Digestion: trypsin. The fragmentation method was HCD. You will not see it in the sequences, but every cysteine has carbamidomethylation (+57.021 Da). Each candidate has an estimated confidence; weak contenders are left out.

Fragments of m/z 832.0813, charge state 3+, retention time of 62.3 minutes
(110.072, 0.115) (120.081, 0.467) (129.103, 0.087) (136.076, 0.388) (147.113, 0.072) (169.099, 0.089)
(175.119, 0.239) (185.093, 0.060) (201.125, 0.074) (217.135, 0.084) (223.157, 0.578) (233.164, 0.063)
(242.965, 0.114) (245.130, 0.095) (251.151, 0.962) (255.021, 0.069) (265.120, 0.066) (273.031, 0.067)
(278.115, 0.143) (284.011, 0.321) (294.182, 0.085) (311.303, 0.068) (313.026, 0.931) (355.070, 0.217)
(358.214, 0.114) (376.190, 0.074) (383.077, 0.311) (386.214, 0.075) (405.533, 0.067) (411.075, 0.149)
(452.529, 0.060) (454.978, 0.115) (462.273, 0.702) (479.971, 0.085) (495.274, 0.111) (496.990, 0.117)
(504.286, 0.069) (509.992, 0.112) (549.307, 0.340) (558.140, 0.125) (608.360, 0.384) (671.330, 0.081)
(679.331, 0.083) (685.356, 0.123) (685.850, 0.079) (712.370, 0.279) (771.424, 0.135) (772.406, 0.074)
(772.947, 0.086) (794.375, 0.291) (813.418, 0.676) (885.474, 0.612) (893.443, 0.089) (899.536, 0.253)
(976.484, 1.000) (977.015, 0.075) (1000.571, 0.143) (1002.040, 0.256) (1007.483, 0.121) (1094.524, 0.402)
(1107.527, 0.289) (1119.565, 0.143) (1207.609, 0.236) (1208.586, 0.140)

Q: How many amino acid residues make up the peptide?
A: A total of 21 residues.

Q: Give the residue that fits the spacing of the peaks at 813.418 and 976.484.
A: A difference of 163.066 is observed; it matches tyrosine (Y), residue mass 163.063.

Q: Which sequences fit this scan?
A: HLPFIYNLSSNTMYTYSPAFK
Match probability: 99%

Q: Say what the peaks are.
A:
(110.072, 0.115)[imm H] (120.081, 0.467)[imm F] (129.103, 0.087)[y1-18] (136.076, 0.388)[imm Y] (147.113, 0.072)[y1] (169.099, 0.089)[PA internal]
(175.119, 0.239)[none] (185.093, 0.060)[SP internal] (201.125, 0.074)[LS internal] (217.135, 0.084)[PF-28 internal] (223.157, 0.578)[a2] (233.164, 0.063)[none]
(242.965, 0.114)[none] (245.130, 0.095)[PF internal] (251.151, 0.962)[b2] (255.021, 0.069)[none] (265.120, 0.066)[YT internal] (273.031, 0.067)[none]
(278.115, 0.143)[YN internal] (284.011, 0.321)[none] (294.182, 0.085)[y2] (311.303, 0.068)[none] (313.026, 0.931)[none] (355.070, 0.217)[none]
(358.214, 0.114)[LPF internal] (376.190, 0.074)[none] (383.077, 0.311)[none] (386.214, 0.075)[b6^2] (405.533, 0.067)[none] (411.075, 0.149)[none]
(452.529, 0.060)[none] (454.978, 0.115)[none] (462.273, 0.702)[y4] (479.971, 0.085)[none] (495.274, 0.111)[b4] (496.990, 0.117)[none]
(504.286, 0.069)[IYNL internal] (509.992, 0.112)[none] (549.307, 0.340)[y5] (558.140, 0.125)[none] (608.360, 0.384)[b5] (671.330, 0.081)[none]
(679.331, 0.083)[none] (685.356, 0.123)[b12-18^2] (685.850, 0.079)[b12-17^2] (712.370, 0.279)[y6] (771.424, 0.135)[b6] (772.406, 0.074)[none]
(772.947, 0.086)[none] (794.375, 0.291)[none] (813.418, 0.676)[y7] (885.474, 0.612)[b7] (893.443, 0.089)[none] (899.536, 0.253)[none]
(976.484, 1.000)[y8] (977.015, 0.075)[none] (1000.571, 0.143)[none] (1002.040, 0.256)[none] (1007.483, 0.121)[none] (1094.524, 0.402)[none]
(1107.527, 0.289)[y9] (1119.565, 0.143)[none] (1207.609, 0.236)[none] (1208.586, 0.140)[none]

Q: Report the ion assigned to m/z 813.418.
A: That's y7 at m/z 813.418, in other words the last 7 residues (TYSPAFK), charge 1+.

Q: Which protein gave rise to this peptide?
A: Glycogenin-2 (GYG2, O15488), residues 215 to 235.

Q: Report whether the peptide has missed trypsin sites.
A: No missed cleavages.

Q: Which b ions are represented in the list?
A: b2, b4, b5, b6 and b7.